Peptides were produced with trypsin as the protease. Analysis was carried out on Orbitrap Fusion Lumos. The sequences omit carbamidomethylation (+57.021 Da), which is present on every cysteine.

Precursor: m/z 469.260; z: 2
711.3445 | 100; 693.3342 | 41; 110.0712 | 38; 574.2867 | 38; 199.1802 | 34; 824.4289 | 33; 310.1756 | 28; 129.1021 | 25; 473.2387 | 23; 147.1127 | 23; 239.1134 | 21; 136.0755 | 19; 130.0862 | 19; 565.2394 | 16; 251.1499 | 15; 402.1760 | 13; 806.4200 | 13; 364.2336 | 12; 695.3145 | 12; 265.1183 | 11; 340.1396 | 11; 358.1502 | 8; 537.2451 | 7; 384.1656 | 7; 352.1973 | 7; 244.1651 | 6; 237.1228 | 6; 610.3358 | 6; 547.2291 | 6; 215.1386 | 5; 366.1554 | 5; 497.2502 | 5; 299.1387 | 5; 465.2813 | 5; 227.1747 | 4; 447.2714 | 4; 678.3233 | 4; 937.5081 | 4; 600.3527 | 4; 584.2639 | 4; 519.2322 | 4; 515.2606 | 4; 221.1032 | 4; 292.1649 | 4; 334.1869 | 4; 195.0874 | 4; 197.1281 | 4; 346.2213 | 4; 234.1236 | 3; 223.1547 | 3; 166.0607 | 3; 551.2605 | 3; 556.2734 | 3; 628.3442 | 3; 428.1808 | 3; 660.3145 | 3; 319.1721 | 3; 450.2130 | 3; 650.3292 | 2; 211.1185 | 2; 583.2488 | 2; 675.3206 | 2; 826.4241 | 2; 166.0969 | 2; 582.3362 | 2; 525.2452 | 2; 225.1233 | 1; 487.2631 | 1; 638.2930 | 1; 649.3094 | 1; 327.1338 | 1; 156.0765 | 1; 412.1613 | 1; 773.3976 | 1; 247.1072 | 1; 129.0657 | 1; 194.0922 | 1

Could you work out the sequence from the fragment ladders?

Precursor: m/z 469.260; charge: 2+; neutral mass: 936.505 Da.

y series from the C-terminal end, starting value H2O + H+ (19.018):
y1 147.1127: +128.0949 = K
y2 310.1756: +163.0629 = Y
y3 473.2387: +163.0631 = Y
y4 574.2867: +101.0480 = T
y5 711.3445: +137.0578 = H
y6 824.4289: +113.0844 = L/I
Interval from the last y ion to the full peptide (MH+): 113.08 = L/I

b series from the N-terminal end, starting value H+ (1.007):
b2 227.1747: +226.1674 = tentatively L/I + L/I
b3 364.2336: +137.0589 = H
b4 465.2813: +101.0477 = T
b5 628.3442: +163.0629 = Y
From the last b ion up to MH+ less water: 291.16 = a mass that would fit K + Y

The spectrum matches ILHTYYK, whose calculated mass is 936.507 Da. The masses do not tell L from I, so that choice is not read from the ladders.

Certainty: secure, 99%
Fragment matches: 711.34: y5; 693.33: y5-H2O; 110.07: immonium H; 574.29: y4; 199.18: a2; 824.43: y6; 310.18: y2; 129.10: y1-H2O; 473.24: y3; 147.11: y1; 239.11: int(HT); 136.08: immonium Y; 130.09: y1-NH3; 565.24: int(HTYY); 251.15: int(LH); 402.18: int(HTY); 806.42: y6-H2O; 364.23: b3; 265.12: int(TY); 384.17: int(HTY-H2O); 352.20: int(LHT); 237.12: int(TY-CO); 610.34: b5-H2O; 299.14: int(YY-CO); 465.28: b4; 227.17: b2; 447.27: b4-H2O; 937.51: precursor; 600.35: a5; 515.26: int(LHTY); 221.10: int(HT-H2O); 292.16: y2-H2O; 334.19: int(LHT-H2O); 346.22: b3-H2O; 223.15: int(LH-CO); 556.27: y4-H2O; 628.34: b5; 428.18: int(TYY); 211.12: int(HT-CO); 327.13: int(YY); 773.40: b6-H2O; 247.11: int(TY-H2O)